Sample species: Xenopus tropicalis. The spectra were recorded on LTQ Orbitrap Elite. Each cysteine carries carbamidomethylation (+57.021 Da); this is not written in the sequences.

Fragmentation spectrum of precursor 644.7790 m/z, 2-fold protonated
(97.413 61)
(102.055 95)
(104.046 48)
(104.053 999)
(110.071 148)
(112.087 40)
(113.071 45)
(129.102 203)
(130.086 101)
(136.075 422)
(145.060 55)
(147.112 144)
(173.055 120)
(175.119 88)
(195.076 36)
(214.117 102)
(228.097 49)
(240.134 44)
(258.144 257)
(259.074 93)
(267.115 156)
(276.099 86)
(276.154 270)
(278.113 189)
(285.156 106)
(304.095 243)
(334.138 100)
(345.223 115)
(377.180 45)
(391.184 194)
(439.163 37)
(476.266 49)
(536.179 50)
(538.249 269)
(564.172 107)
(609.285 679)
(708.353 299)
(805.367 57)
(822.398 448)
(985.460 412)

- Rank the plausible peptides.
  N[Deamidated]GMYNVAFDEK
Chance of being right: 99%
Not ruled out: nothing close

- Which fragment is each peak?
  E immonium = 102.055 | M immonium = 104.053 | y1-H2O = 129.102 | y1-NH3 = 130.086 | Y immonium = 136.075 | a2 = 145.060 | y1 = 147.112 | b2 = 173.055 | NV internal = 214.117 | y2-H2O = 258.144 | a3 = 276.099 | y2 = 276.154 | YN internal = 278.113 | NVA internal = 285.156 | b3 = 304.095 | AFD internal = 334.138 | YNV internal = 377.180 | y3 = 391.184 | y4 = 538.249 | b5-NH3 = 564.172 | y5 = 609.285 | y6 = 708.353 | y7-NH3 = 805.367 | y7 = 822.398 | y8 = 985.460

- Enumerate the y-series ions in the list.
  y1, y2, y3, y4, y5, y6, y7 and y8.

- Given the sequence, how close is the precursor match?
  We calculate m/z 644.7794, so the error is -0.5 ppm.

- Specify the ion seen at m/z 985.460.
  It is y8 at m/z 985.460: the last 8 residues (YNVAFDEK), charge 1+.